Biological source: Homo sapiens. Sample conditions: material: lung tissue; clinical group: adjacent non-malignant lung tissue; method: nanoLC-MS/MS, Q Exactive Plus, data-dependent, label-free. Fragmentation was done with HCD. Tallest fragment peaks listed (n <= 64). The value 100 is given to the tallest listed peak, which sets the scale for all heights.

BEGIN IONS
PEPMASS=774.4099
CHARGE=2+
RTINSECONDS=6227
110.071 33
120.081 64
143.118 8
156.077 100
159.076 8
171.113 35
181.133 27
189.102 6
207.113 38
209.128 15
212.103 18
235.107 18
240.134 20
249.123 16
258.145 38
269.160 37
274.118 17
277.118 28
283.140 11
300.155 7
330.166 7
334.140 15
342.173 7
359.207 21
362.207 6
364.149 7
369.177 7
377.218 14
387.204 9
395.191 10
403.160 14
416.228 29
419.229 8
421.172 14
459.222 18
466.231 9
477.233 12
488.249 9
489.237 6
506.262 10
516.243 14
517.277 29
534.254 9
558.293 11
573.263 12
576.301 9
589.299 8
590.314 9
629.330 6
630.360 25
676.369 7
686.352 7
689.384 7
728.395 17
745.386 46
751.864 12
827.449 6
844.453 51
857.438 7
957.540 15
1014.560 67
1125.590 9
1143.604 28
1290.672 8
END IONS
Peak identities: 156.077 = y1 +H, 269.160 = y2 +I, 416.228 = y3 +F, 517.277 = y4 +T, 630.360 = y5 +L, 745.386 = y6 +N(+0.98), 844.453 = y7 +V, 957.540 = y8 +L, 1014.560 = y9 +G, 1143.604 = y10 +E, 1290.672 = y11 +F, 171.113 = b2 +LG, 258.145 = b3 +S, 534.254 = b5 +FE, 1125.590 = y10-H2O, 240.134 = b3-H2O, 387.204 = b4-H2O, 516.243 = b5-H2O, 573.263 = b6-H2O, 686.352 = b7-H2O, 143.118 = a2, 506.262 = a5, 207.113 = internal SF-CO, 235.107 = internal SF, 249.123 = internal TF, 277.118 = internal FE, 300.155 = internal EGL, 330.166 = internal N(+0.98)LT, 334.140 = internal FEG, 362.207 = internal LTF, 364.149 = internal SFE, 421.172 = internal GSFE, 477.233 = internal N(+0.98)LTF, 110.071 = imm. H, 120.081 = imm. F
Suggested sequence: LGSFEGLVN(+0.98)LTFIH, firm
Mods: deamidation on N9
Mass error: +1.4 ppm
Intensity explained: 73%
Species: Homo sapiens
Measured neutral mass: 1546.805 Da